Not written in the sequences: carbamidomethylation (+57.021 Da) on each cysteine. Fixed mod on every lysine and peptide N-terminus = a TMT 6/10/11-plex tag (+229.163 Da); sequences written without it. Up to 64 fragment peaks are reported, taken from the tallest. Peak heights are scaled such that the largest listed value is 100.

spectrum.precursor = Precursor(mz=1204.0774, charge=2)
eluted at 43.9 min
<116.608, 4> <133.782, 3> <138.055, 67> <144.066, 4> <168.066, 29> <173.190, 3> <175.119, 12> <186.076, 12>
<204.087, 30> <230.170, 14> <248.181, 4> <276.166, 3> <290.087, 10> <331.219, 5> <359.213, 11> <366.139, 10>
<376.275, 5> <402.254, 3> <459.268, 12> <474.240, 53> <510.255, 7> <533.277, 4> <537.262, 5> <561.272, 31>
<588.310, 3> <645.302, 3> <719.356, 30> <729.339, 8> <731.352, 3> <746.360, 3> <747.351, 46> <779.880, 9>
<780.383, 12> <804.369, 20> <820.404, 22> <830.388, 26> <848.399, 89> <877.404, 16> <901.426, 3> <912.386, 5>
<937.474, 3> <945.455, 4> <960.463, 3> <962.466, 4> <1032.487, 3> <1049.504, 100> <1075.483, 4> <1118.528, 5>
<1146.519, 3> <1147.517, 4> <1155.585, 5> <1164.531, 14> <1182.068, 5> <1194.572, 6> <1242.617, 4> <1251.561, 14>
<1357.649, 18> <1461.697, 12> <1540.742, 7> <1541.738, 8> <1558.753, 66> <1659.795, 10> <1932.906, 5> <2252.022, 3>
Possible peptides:
* EDSWTPPISN[Deamidated]SLTCEQGVR as its M+1 isotope (90%)
Elemental formula: C99[13C]4H161N26[15N]O37S
Calculated monoisotopic mass: 2405.1372 Da
Intensity explained: 69%
Protein's organism: Mus musculus
Neutral mass: 2406.140 Da (M+1 peak)
Residues the ladder does not order: P7-I8, L12-C14, Q16-V18
Ions assigned: 175.12 -> y1 | 230.17 -> tag ion | 331.22 -> a1 | 359.21 -> b1 | 459.27 -> y4 | 474.24 -> b2 | 510.26 -> int(PPISN[Deamidated]) | 533.28 -> a3 | 561.27 -> b3 | 588.31 -> y5 | 719.36 -> a4 | 729.34 -> b4-18 | 731.35 -> y13^2 | 747.35 -> b4 | 779.88 -> y14^2 | 780.38 -> y14^2 isotope | 820.40 -> a5 | 848.40 -> b5 | 945.46 -> b6 | 962.47 -> y8 | 1049.50 -> y9 | 1146.52 -> y10-18 | 1147.52 -> y10-18 isotope | 1155.59 -> b8 | 1164.53 -> y10 | 1194.57 -> prec-18^2 | 1242.62 -> b9 | 1251.56 -> y11 | 1357.65 -> b10 | 1461.70 -> y13 | 1540.74 -> b12-17 | 1541.74 -> y14-17 | 1558.75 -> y14 | 1659.80 -> y15 | 1932.91 -> y17

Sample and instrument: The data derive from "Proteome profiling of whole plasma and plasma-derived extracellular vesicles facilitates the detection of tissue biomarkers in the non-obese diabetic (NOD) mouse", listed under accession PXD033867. Taxonomy: Mus musculus. Sample details: strain: NOD; fraction: HiRIEF fraction 01. The enzyme used for digestion was trypsin. Mass spectrometer Q Exactive HF, fragmentation HCD.